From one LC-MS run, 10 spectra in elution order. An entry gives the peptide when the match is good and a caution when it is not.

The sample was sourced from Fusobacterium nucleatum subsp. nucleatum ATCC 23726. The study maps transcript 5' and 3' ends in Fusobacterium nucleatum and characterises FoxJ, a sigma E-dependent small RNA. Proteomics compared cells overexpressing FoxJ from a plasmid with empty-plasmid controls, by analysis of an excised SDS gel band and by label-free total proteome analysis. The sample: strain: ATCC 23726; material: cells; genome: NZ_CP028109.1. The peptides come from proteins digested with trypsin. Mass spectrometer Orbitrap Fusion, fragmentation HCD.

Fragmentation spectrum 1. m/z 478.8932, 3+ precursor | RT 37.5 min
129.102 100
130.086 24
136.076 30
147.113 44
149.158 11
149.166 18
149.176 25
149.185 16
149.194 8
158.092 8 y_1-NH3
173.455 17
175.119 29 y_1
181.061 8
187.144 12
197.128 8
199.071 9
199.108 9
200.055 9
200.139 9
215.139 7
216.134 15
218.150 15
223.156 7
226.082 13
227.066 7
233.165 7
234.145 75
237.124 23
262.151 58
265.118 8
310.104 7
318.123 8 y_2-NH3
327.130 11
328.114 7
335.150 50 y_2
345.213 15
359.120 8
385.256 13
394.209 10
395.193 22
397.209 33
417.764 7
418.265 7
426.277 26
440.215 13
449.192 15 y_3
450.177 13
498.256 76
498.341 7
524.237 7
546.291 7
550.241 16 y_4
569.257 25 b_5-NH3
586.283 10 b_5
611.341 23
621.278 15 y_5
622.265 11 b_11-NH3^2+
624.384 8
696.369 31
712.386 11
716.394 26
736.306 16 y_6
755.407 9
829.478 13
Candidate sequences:
1. KVDENLN(deam)ATNC(cam)R | 0.95
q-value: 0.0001
From protein: CRISPR-associated regulatory protein, DevR family (cst2, D5RD29)

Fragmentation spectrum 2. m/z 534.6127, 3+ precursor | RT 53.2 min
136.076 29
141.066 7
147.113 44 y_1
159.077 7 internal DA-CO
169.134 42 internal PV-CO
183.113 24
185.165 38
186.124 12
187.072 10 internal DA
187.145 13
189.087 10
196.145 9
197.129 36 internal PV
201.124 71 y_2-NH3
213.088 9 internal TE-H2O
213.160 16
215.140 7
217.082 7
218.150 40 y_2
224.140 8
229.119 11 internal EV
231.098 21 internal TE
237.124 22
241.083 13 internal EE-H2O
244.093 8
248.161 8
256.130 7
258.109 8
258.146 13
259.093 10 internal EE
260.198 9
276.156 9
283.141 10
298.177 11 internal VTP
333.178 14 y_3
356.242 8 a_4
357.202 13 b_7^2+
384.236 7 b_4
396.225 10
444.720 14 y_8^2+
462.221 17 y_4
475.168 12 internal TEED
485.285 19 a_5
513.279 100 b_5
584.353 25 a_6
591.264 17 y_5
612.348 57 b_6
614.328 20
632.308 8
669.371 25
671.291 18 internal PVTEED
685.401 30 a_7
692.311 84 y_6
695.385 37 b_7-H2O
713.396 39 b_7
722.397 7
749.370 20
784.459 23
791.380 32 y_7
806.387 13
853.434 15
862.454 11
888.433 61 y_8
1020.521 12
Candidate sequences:
1. GRGIEVTPVTEEDAK with an M+1 precursor | 0.99
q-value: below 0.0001
From protein: FCD domain protein (HMPREF0397_1554, D5REB9)

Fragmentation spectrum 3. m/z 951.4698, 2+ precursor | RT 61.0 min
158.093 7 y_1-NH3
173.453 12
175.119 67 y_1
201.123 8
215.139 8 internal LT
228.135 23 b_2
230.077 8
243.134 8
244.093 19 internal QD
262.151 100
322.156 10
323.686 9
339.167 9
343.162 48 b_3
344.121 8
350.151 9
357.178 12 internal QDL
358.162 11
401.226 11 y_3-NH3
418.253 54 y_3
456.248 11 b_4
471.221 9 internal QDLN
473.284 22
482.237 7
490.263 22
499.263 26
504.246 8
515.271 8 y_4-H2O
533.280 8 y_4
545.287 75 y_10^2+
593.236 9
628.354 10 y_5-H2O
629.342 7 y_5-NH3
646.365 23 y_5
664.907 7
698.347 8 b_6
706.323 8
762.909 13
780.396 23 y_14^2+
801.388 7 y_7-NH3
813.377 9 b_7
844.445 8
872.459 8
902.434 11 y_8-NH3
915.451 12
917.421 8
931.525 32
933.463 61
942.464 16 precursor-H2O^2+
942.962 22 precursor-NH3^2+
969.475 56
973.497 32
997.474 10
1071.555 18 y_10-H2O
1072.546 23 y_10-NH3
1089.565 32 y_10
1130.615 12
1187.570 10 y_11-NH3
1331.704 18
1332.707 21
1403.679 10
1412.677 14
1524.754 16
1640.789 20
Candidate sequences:
1. VQDLNQN(deam)GLTGDIDSRR | 0.99
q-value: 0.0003
From protein: Outer membrane protein transport protein, Ompp1/FadL/TodX family (HMPREF0397_0080, D5RA45)

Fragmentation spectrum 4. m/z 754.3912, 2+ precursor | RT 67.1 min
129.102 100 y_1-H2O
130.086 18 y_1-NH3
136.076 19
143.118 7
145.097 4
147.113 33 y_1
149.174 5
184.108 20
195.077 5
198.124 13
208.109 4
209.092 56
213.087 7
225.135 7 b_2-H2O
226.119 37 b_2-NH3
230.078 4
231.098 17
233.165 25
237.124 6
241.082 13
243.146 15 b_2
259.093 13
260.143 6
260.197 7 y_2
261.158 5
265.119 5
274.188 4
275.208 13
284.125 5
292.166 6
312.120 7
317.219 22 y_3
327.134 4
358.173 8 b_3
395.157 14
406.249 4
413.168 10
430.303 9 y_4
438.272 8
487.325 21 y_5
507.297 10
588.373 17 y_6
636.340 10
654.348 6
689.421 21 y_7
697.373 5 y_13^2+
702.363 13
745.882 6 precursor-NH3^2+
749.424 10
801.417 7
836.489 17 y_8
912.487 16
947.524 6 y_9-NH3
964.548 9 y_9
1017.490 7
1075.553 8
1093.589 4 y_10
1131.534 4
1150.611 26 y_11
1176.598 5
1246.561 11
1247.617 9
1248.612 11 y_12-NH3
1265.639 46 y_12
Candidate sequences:
1. NKN(deam)GEQFTTGLGIK | 0.99
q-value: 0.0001
From protein: Organic solvent tolerance protein OstA (HMPREF0397_0253, D5RAL8)

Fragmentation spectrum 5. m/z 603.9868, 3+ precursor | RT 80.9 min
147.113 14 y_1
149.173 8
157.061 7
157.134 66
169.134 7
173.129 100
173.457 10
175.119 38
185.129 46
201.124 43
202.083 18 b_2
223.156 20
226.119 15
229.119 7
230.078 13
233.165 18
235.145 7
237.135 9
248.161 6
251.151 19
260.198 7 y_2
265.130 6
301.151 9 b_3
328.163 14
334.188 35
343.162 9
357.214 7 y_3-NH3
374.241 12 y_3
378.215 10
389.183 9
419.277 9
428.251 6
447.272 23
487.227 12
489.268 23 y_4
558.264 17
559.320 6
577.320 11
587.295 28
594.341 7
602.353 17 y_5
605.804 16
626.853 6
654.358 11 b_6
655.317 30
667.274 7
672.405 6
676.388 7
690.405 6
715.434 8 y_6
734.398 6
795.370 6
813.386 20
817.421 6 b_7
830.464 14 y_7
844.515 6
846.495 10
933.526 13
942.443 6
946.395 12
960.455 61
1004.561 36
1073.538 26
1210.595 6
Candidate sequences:
1. SNVKPQYYDLLN(deam)NIK | 0.90
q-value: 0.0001
From protein: OmpA family protein (HMPREF0397_2105, D5RFX0)

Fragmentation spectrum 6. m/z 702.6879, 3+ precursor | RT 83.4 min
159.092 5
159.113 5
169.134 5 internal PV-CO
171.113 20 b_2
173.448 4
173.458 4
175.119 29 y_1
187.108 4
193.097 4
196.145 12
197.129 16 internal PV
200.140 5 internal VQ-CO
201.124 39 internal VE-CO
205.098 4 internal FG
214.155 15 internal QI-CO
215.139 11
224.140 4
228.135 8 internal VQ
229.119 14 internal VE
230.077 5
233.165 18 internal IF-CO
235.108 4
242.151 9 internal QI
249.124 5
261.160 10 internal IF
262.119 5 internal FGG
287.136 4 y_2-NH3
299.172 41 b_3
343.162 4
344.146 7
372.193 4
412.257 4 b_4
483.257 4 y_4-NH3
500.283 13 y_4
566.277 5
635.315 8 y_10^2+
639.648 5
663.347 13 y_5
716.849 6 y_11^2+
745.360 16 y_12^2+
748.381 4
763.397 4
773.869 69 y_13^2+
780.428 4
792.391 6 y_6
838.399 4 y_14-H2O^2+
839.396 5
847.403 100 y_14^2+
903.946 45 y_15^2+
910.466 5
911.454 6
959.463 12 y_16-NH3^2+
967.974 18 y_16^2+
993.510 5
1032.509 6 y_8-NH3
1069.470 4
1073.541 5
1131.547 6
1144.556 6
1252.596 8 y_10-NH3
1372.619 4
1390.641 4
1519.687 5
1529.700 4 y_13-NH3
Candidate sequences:
1. AVQIFGGYGYTREYPVER with an M+1 precursor | 0.99
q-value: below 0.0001
From protein: Acyl-CoA dehydrogenase, C-terminal domain protein (bcd2, D5RDU9)

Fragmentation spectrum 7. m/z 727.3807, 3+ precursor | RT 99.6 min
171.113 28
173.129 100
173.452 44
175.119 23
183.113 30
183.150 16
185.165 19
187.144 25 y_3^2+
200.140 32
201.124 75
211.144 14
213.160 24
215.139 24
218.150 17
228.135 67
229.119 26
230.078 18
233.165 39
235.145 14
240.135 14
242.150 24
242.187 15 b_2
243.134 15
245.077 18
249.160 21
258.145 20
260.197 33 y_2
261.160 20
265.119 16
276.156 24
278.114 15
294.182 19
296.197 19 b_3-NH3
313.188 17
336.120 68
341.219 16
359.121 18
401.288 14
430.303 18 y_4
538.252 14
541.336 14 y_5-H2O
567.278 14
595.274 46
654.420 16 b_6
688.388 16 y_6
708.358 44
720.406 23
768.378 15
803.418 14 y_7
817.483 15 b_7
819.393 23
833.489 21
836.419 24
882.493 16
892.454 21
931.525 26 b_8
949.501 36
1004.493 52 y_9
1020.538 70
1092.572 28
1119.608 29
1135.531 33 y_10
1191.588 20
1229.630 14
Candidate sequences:
1. LKAEIVYNIMSNDEEGIIK with an M+1 precursor | 0.98
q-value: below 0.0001
From protein: MORN repeat protein (HMPREF0397_1469, D5RE34)

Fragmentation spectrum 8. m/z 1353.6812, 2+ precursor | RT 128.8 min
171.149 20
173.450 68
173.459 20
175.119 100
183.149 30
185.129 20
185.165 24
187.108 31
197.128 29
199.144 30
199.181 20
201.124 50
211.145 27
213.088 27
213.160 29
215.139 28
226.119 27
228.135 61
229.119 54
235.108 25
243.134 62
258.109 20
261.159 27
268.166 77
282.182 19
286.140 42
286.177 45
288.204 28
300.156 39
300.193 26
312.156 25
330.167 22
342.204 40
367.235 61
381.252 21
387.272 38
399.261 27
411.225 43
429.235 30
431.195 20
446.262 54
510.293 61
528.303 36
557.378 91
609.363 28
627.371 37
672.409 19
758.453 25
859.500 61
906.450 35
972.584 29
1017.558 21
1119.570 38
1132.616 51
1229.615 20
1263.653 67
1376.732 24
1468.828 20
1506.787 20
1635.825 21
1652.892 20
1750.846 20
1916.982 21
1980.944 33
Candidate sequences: none found

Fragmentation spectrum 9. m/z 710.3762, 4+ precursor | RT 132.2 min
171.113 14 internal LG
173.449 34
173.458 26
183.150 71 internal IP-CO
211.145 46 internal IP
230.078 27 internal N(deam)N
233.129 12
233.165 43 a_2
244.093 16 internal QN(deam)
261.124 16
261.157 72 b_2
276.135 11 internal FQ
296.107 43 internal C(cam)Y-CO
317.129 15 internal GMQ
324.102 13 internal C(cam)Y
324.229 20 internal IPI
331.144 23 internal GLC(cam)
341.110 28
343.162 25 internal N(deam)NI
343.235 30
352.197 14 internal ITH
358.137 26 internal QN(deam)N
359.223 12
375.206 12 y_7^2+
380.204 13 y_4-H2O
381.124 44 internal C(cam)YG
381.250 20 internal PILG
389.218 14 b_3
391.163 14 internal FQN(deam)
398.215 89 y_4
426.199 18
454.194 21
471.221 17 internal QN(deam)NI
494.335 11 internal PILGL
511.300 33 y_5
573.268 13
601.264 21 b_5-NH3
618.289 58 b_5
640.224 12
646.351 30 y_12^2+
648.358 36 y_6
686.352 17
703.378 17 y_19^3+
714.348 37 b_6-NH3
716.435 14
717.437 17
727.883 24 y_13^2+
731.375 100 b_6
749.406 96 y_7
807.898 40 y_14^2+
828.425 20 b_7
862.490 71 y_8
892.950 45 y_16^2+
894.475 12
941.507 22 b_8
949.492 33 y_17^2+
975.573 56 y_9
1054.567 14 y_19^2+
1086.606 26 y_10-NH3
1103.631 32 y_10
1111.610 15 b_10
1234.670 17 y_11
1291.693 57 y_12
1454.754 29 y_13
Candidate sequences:
1. LFQN(deam)NIPILGLC(cam)YGMQLITHLHGGK | 0.55
2. LFQNN(deam)IPILGLC(cam)YGMQLITHLHGGK | 0.40
The doubt is over which residue is modified.
From protein: GMP synthase [glutamine-hydrolyzing] (guaA, Q8RDR4)

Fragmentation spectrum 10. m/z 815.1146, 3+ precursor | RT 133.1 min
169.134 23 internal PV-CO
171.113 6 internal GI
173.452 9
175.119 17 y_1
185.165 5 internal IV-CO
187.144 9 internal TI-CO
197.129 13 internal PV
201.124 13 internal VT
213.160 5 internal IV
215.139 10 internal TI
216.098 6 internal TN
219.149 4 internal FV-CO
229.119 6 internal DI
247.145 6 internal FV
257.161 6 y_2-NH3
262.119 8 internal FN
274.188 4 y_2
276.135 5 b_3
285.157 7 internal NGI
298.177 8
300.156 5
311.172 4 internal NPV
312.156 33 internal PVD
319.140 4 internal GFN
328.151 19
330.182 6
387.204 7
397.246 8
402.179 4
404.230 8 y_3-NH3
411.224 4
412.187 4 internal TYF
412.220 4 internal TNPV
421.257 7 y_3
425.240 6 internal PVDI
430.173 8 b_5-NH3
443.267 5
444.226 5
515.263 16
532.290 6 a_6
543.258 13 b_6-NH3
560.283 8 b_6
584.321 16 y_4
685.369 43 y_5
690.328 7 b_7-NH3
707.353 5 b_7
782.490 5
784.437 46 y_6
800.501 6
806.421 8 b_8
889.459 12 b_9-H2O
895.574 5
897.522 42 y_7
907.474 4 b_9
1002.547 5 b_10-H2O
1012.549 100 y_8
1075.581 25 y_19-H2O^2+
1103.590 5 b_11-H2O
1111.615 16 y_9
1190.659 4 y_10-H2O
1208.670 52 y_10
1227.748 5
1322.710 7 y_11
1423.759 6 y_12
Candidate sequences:
1. AGFNGIFVTITNPVDIVTYFVR | 0.90
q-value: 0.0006
From protein: L-lactate dehydrogenase (ldh, Q8RED8)